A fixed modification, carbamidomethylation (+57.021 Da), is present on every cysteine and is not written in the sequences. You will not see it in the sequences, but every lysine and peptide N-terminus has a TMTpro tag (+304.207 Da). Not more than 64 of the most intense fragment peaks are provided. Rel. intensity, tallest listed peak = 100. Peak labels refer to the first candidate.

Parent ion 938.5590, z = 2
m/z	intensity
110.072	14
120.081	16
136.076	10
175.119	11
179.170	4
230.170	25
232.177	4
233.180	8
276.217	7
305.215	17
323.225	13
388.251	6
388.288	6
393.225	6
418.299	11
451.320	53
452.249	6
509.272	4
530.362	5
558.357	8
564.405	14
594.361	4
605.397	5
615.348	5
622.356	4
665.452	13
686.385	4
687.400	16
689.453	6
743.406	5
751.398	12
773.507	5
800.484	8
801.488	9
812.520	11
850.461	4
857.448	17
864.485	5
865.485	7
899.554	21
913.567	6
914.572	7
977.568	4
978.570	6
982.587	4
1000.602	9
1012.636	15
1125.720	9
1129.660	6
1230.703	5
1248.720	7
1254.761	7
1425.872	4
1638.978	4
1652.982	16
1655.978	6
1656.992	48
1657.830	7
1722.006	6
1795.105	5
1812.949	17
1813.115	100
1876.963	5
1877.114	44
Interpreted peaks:
451.320 y1 +K
564.405 y2 +I
665.452 y3 +T
812.520 y4 +F
899.554 y5 +S
1012.636 y6 +L
1125.720 y7 +I
1254.761 y8 +E
452.249 b1 +M(ox)
509.272 b2 +G
622.356 b3 +I
751.398 b4 +E
864.485 b5 +I
977.568 b6 +L
558.357 b3-CH4SO
687.400 b4-CH4SO
800.484 b5-CH4SO
913.567 b6-CH4SO
1000.602 b7-CH4SO
1248.720 b9-CH4SO
594.361 a3
120.081 immonium F
305.215 whole tag
Shortlist: {"M(ox)GIEILSFTIK": "high, 99%"}
Molecular formula: C74[13C]14H148N14[15N]4O23S | Error: -0.1 ppm | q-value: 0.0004 | Protein: Flotillin (FLOT2, A0A9F2WM40) | Position in protein: 133-143 | Organism: Python bivittatus

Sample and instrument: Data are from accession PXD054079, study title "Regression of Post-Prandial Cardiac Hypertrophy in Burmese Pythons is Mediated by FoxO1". Organism of origin: Python bivittatus. Sample details: material: heart ventricle tissue; mixed: pooled feeding timepoints (TMT multiplex). Proteolysis: trypsin. Measured on Q Exactive HF-X. Fragments with a clear isotope pattern were recalculated as singly charged ions.